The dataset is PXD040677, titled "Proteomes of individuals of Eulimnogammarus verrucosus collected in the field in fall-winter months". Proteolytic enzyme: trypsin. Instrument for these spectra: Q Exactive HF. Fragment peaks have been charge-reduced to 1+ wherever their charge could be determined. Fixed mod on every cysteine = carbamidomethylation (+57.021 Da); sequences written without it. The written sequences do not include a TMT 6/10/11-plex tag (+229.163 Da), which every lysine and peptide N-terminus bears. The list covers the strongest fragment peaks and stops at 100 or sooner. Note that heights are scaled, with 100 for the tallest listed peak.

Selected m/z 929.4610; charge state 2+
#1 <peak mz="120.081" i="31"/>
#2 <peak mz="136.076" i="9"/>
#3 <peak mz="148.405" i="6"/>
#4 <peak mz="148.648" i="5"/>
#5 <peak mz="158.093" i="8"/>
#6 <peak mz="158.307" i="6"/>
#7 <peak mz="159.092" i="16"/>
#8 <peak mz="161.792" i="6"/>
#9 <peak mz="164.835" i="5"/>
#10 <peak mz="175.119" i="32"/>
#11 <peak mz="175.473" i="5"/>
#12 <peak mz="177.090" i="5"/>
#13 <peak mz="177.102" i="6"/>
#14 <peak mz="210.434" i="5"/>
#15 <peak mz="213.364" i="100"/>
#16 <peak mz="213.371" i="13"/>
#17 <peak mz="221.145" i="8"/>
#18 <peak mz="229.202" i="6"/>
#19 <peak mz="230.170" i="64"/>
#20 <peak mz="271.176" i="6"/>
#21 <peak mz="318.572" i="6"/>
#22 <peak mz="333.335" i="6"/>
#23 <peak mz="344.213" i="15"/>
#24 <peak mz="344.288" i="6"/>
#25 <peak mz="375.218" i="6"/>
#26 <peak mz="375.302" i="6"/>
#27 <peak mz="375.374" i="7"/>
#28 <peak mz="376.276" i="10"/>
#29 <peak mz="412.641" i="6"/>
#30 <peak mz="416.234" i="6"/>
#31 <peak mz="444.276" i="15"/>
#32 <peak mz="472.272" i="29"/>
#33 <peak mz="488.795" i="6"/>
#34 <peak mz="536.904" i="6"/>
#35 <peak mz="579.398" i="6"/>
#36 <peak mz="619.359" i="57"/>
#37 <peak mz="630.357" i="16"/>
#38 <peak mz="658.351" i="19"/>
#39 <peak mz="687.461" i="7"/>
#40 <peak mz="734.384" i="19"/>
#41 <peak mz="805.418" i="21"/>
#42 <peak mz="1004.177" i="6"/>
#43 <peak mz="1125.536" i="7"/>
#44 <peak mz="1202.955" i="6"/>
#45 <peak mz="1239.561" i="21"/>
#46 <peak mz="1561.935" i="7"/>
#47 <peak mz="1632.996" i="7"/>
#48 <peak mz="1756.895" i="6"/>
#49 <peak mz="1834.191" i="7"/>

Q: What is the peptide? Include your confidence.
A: GGQWFGFDDISMIR
Probability: 0.99

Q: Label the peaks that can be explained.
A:
175.119	y1
619.359	y5
734.384	y6
344.213	b2
472.272	b3
658.351	b4
805.418	b5
1239.561	b9
158.093	y1-NH3
271.176	y2-NH3
444.276	a3
630.357	a4
120.081	imm(F)
159.092	imm(W)
230.170	intact tag